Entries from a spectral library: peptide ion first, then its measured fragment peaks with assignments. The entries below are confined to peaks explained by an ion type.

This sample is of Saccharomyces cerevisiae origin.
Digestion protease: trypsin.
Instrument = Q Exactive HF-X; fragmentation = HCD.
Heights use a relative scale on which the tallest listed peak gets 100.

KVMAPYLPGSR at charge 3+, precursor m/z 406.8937
86.097 (98) (immonium L/I)
136.076 (24) (immonium Y)
175.119 (16) (y1)
208.616 (50) (y4²⁺)
319.174 (18) (y3)
416.225 (100) (y4)
430.249 (14) (b4)
529.315 (15) (y5)
690.365 (21) (b6)
Confidence: 99%